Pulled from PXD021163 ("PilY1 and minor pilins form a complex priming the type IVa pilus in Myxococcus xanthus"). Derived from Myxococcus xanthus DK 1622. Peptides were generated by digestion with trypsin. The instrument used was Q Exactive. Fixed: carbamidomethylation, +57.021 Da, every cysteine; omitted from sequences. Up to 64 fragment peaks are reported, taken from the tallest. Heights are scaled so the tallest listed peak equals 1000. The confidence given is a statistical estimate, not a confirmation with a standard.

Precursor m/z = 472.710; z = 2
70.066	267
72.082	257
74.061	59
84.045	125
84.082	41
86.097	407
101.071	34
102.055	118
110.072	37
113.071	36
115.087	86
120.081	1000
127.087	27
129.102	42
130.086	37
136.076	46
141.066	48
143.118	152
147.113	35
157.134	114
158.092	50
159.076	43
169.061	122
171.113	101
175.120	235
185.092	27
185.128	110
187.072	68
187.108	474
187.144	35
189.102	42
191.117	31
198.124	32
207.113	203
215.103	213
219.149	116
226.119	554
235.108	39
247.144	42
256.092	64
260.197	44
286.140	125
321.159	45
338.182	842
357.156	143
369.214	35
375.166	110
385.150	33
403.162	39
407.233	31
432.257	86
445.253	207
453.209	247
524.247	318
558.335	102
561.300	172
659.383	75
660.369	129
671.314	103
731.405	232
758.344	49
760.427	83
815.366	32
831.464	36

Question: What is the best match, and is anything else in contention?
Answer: EGSFADYR
How sure: 0.99
Not ruled out: none

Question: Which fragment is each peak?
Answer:
120.081	imm F
338.182	y2
524.247	y4
453.209	y3
175.120	y1
84.045	imm E-H2O
169.061	b2-H2O
102.055	a1
671.314	y5
187.072	b2
256.092	b3-H2O
158.092	y1-NH3
758.344	y6
136.076	imm Y
321.159	y2-NH3
159.076	a2
403.162	b4-H2O
815.366	y7
Likely co-fragmented peptide: DVAVESVAR, charge 2, m/z 473.25; its peaks: b2 215.103, b3 286.140, y4 432.257, y5 561.300, y6 660.369, y7 731.405